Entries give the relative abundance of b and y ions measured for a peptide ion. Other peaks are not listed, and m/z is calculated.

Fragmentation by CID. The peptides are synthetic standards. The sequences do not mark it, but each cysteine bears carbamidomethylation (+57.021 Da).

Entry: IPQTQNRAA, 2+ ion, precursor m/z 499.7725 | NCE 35
211.144 3 b2
317.193 2 y3
339.203 1 b3
394.704 4 y7^2
419.730 4 b7^2
431.236 4 y4
440.250 3 b4
443.230 100 y8^2
455.249 11 b8^2
559.295 3 y5
660.342 9 y6
682.352 1 b6
788.401 7 y7
885.454 2 y8

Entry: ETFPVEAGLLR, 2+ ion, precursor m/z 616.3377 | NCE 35
231.098 2 b2
288.203 8 y2
378.166 5 b3
401.287 4 y3
427.758 100 y8^2
458.309 28 y4
501.293 50 y9^2
529.346 32 y5
574.287 1 b5
658.388 42 y6
703.330 2 b6
757.457 10 y7
774.367 2 b7
854.509 76 y8
1001.578 9 y9

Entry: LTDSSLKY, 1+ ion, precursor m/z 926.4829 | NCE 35
310.176 24 y2
330.166 5 b3
417.198 9 b4
423.260 22 y3
504.230 33 b5
510.292 12 y4
597.324 72 y5
617.314 100 b6
712.351 29 y6
745.409 74 b7
813.399 9 y7

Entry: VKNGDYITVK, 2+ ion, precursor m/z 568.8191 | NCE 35
228.171 24 b2
339.166 2 b6^2
342.214 1 b3
347.229 6 y3
446.232 4 b8^2
455.237 2 y8^2
514.262 3 b5
519.285 51 y9^2
623.376 3 y5
790.409 4 b7
795.425 3 y7
891.457 12 b8
909.468 100 y8
990.525 5 b9

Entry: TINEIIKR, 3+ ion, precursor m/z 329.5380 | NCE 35
175.119 2 y1
215.139 8 b2
265.195 1 y4^2
386.737 100 y6^2
406.747 1 b7^2
416.298 4 y3
443.279 13 y7^2
529.382 1 y4

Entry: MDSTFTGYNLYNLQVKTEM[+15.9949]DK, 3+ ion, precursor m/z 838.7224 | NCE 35
247.075 1 b2
334.107 2 b3
433.718 2 y7^2
435.154 1 b4
538.218 1 y4
554.289 3 y9^2
582.223 5 b5
611.311 3 y10^2
639.265 4 y5
683.271 4 b6
692.842 6 y11^2
740.292 3 b7
749.385 6 y12^2
767.360 3 y6
806.406 35 y13^2
887.938 19 y14^2
903.355 2 b8
916.448 60 y15^2
966.972 100 y16^2
988.975 2 b17^2
994.487 2 y8
1017.398 1 b9
1040.506 50 y17^2
1053.496 2 b18^2
1091.030 22 y18^2
1107.571 5 y9
1127.014 2 b19^2
1130.482 1 b10
1134.546 39 y19^2
1184.527 3 b20^2
1192.060 15 y20^2

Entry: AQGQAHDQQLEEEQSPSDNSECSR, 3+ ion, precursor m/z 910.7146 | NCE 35
422.182 6 y3
526.209 17 y9^2
539.257 2 b10^2
551.224 4 y4
569.725 10 y10^2
593.279 2 b6
603.779 6 b11^2
633.754 4 y11^2
638.256 8 y5
668.300 12 b12^2
698.276 2 y12^2
708.306 3 b7
732.821 22 b13^2
752.299 8 y6
762.797 5 y13^2
796.850 44 b14^2
827.318 4 y14^2
836.365 3 b8
840.366 100 b15^2
867.326 10 y7
883.860 5 y15^2
888.893 4 b16^2
932.409 4 b17^2
947.890 1 y16^2
954.358 8 y8
964.423 5 b9
989.922 9 b18^2
1011.919 2 y17^2
1046.944 6 b19^2
1051.411 91 y9
1077.507 7 b10
1090.460 4 b20^2
1138.443 41 y10
1154.981 8 b21^2
1206.550 12 b11
1234.996 6 b22^2
1266.501 8 y11
1278.512 4 b23^2
1335.592 5 b12
1395.544 3 y12
1464.635 4 b13
1592.694 4 b14
1653.629 1 y14
1679.726 4 b15